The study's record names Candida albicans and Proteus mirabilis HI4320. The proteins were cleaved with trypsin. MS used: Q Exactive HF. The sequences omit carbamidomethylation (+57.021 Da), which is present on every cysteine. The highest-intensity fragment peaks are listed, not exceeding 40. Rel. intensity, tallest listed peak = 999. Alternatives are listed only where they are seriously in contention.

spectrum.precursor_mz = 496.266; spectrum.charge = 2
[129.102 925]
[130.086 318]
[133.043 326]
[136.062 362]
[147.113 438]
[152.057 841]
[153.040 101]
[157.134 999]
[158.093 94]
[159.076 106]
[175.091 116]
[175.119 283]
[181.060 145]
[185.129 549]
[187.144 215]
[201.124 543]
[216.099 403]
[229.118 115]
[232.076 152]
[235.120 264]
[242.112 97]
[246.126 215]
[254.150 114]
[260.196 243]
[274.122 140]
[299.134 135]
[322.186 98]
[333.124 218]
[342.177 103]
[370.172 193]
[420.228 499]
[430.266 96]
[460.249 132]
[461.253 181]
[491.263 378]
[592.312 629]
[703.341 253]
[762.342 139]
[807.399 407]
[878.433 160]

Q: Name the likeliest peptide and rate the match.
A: LASQTACIK [0.99]

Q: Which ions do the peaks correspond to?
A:
* 147.113 = y1
* 260.196 = y2
* 420.228 = y3
* 491.263 = y4
* 592.312 = y5
* 807.399 = y7
* 878.433 = y8
* 185.129 = b2
* 129.102 = y1-H2O
* 130.086 = y1-NH3
* 703.341 = y6-NH3
* 254.150 = b3-H2O
* 157.134 = a2
* 159.076 = internal-AS
* 216.099 = internal-SQ
* 232.076 = internal-AC
* 246.126 = internal-CI-CO
* 274.122 = internal-CI
* 333.124 = internal-TAC
* 133.043 = imm C(cam)